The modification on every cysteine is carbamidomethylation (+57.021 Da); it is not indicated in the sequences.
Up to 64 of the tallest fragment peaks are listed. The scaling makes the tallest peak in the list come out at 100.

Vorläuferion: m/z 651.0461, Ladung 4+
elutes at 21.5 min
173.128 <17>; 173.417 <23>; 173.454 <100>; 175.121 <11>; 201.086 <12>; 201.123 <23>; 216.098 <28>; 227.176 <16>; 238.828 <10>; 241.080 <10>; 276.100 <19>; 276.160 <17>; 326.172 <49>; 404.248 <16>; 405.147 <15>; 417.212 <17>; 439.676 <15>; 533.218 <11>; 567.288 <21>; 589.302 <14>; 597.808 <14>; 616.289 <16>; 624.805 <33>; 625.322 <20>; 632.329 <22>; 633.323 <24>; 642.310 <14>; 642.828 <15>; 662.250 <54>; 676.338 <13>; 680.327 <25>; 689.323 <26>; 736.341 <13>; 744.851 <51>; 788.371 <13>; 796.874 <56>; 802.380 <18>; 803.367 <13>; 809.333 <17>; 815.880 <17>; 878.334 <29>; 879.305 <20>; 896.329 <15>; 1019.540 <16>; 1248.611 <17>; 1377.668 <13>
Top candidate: M[Oxidation]QEQEFSLSQEN[Deamidated]NSGDKVEKEK - 0.75 or M[Oxidation]QEQEFSLSQENN[Deamidated]SGDKVEKEK - 0.20
Too few site-determining ions to place the modification firmly.
Protein match: Uncharacterized protein (HMPREF0397_0003, D5R9W8)
Residues: 1-22
Organism: Fusobacterium nucleatum
Precursor neutral mass: 2600.155 Da
Peak annotations (first sequence): 173.128 = int(SL-CO), 201.123 = int(SL), 216.098 = int(SQ), 276.100 = b2, 276.160 = y2, 404.248 = y3, 405.147 = b3, 567.288 = y10++, 616.289 = y11-NH3++, 624.805 = y11++, 662.250 = b5, 680.327 = y12-H2O++, 689.323 = y12++, 744.851 = y13-NH3++, 788.371 = y14-NH3++, 796.874 = y14++, 878.334 = b7-H2O, 879.305 = b7-NH3, 896.329 = b7, 1019.540 = y9, 1248.611 = y11, 1377.668 = y12

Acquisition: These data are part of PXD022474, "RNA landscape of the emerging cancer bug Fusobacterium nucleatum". The sample is from Fusobacterium nucleatum subsp. nucleatum ATCC 23726. Conditions of this sample: strain: ATCC 23726. Proteins were digested with trypsin. Peptides were fragmented with HCD and the spectra were recorded on Orbitrap Fusion.